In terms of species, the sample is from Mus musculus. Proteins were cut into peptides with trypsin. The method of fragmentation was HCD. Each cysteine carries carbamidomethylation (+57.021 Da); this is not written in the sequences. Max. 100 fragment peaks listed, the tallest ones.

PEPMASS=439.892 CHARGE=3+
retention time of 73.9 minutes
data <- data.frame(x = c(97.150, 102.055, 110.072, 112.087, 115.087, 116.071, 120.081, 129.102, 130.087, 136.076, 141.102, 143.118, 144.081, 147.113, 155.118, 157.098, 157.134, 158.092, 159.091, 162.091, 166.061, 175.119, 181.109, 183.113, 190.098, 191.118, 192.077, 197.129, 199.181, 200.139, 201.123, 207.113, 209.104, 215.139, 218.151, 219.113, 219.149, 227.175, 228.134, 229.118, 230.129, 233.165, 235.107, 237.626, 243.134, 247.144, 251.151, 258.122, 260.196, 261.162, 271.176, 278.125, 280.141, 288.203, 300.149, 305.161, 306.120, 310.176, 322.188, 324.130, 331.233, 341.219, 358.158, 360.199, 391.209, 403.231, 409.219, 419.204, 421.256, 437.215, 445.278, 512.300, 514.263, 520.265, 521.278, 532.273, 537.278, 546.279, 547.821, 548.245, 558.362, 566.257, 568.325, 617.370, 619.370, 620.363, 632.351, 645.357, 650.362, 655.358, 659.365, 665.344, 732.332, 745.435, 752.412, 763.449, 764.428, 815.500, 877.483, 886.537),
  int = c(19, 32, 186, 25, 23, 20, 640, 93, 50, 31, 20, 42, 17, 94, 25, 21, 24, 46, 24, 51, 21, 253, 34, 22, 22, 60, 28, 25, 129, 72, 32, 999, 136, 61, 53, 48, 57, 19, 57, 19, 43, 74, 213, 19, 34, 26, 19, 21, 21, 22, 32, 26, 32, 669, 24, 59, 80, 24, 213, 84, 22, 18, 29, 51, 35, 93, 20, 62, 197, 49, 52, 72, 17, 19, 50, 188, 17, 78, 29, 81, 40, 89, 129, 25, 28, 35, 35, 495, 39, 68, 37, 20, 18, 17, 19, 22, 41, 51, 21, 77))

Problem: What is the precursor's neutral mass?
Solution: 1316.654 Da, calculated as (m/z − 1.00728) × 3.

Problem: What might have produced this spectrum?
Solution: EGHLEPSFVFR (0.99)

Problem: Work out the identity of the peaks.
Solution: y1 +R at 175.119, y2 +F at 322.188, y3 +V at 421.256, y4 +F at 568.325, y5 +S at 655.358, y6 +P at 752.412, b3 +EGH at 324.130, b4 +L at 437.215, b4++ at 219.113, b5 +E at 566.257, y1-NH3 at 158.092, y2-NH3 at 305.161, b3-H2O at 306.120, b4-H2O at 419.204, b5-H2O at 548.245, b7-H2O at 732.332, a1 at 102.055, a4 at 409.219, imm(H) at 110.072, imm(R-NH3) at 112.087, imm(F) at 120.081

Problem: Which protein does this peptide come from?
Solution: Phosphatidylinositol 4-phosphate 3-kinase C2 domain-containing subunit alpha (Pik3c2a, Q61194), residues 1451 to 1461.

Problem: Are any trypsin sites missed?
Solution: Zero.

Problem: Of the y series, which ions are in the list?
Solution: y1, y2, y3, y4, y5 and y6.

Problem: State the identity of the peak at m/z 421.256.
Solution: The ion y3 accounts for m/z 421.256: the last 3 residues (VFR), charge 1+.